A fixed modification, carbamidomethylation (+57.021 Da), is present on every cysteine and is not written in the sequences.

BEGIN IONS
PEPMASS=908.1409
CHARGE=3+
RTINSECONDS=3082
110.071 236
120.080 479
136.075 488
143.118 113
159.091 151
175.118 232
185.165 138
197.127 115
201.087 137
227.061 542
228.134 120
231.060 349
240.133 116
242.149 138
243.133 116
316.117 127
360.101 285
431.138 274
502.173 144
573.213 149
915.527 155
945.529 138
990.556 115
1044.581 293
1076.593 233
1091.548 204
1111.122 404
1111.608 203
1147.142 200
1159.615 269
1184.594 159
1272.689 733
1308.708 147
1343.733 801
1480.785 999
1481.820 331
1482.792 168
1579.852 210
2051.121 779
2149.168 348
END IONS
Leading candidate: DDEAAAVALSSLVHALDELNMVAIVR
Confidence: 0.99
PTMs: none | Explained intensity: 60% | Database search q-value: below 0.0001 | Protein: X-ray repair cross-complementing protein 5 (Xrcc5, P27641) | Neutral mass: 2721.401 Da
Fragment matches: 175.118 -> y1, 1044.581 -> y9, 1159.615 -> y10, 1272.689 -> y11, 1343.733 -> y12, 1480.785 -> y13, 1579.852 -> y14, 990.556 -> y18^2+, 2051.121 -> y19, 1111.122 -> y21^2+, 231.060 -> b2, 360.101 -> b3, 431.138 -> b4, 502.173 -> b5, 573.213 -> b6, 201.087 -> internal EA, 228.134 -> internal LN, 242.149 -> internal AAV, 243.133 -> internal EL, 110.071 -> immonium H

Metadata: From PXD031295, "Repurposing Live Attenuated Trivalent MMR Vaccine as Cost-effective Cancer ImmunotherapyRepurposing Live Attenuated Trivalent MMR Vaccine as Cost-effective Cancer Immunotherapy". Sample: Mus musculus. The study tests whether intratumoral injection of the trivalent live attenuated measles, mumps and rubella vaccine controls tumors in syngeneic mouse models of hepatocellular and colorectal cancer. Subcutaneous Hepa 1-6 tumors treated with PBS or MMR were harvested at day 28, formalin-fixed and paraffin-embedded, and profiled by transcriptomics and label-free proteomics. Experimental condition: strain: Hepa 1-6 syngeneic tumor; material: tumor tissue, formalin-fixed paraffin-embedded. Protein digestion was performed with trypsin. Which instrument? Orbitrap Exploris 480.